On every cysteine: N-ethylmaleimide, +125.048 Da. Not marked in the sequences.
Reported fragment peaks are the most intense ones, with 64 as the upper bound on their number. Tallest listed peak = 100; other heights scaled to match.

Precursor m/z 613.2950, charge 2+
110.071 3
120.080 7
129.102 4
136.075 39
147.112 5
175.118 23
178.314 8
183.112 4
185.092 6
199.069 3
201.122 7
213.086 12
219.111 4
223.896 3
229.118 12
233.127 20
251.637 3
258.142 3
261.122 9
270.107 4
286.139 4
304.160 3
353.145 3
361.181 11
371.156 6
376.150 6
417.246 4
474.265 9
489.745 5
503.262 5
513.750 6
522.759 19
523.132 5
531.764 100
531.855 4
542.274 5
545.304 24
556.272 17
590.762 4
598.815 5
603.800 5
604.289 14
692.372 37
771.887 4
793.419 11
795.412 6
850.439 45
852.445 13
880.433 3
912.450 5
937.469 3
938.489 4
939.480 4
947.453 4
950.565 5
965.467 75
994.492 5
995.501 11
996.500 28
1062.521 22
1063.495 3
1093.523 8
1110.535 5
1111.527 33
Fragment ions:
175.118: y1
361.181: y3
474.265: y4
545.304: y5
692.372: y6
793.419: y7
850.439: y8
965.467: y9
1062.521: y10
531.764: y10++
261.122: b2
376.150: b3
947.453: y9-H2O
522.759: y10-H2O++
233.127: a2
604.289: prec-H2O++
185.092: PD-CO internal
213.086: PD internal
219.111: FA internal
270.107: PDG internal
371.156: PDGT internal
120.080: F immonium
136.075: Y immonium
First choice: YPDGTFAIADR
Certainty: confident
Mods: none; Formula: C55H80N14O18; Calculated mass: 1224.5775 Da; Precursor mass error: -1.7 ppm; Explained intensity: 65%; Source protein: RHTO0S01e13212g1_1 (RHTO0S_01e13212g, A0A061AL59); Protein positions: 465-475; Residues the ladder does not order: A9-D10
Another precursor seems to contribute: LDGSGTFQLER (2+, m/z 611.81): b2 229.118, b3 286.139, y2 304.160, y3 417.246, y8 937.469, y9 994.492

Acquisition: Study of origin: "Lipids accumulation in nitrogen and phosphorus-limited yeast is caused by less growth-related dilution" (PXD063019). The study covers Yarrowia lipolytica and Rhodotorula toruloides. The sample: strain: IFO0880; material: cells; method: label-free data-dependent acquisition, Orbitrap Fusion Lumos. Enzyme: trypsin. Precursors were fragmented using HCD.